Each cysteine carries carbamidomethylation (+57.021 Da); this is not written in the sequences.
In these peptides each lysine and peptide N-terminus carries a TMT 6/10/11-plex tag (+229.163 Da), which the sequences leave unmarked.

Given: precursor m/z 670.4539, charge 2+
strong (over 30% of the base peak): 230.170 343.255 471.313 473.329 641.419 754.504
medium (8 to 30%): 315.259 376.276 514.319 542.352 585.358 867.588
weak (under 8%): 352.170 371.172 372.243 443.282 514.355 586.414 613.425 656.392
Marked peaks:
mz,ion
376.28,y1 +K
473.33,y2 +P
586.41,y3 +L
471.31,b2 +QL
641.42,b4 +GI
754.50,b5 +L
867.59,b6 +L
613.43,a4
230.17,tag ion
Candidate: QLGILLPK
Estimated probability: 98%
Share of listed intensity explained: 70%
Bond coverage: 5 of 7
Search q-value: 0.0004
Protein: Uncharacterized protein si:dkey-79i2.4 (si:dkey-79i2.4, A0AC58I0M5)
Position in protein: 327-334
Species: Danio rerio
Observed mass: 1338.893 Da
Residues whose order the peaks leave open: Q1-L2, G3-I4

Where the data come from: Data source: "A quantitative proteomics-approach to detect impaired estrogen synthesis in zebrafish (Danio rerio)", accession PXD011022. The sample is from Danio rerio. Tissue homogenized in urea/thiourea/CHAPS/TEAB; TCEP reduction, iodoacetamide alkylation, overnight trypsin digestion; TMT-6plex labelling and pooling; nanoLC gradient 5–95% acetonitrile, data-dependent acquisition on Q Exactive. The sample: material: testis; time: 21 days exposure. The digest was prepared with trypsin. Mass spectrometer: Q Exactive.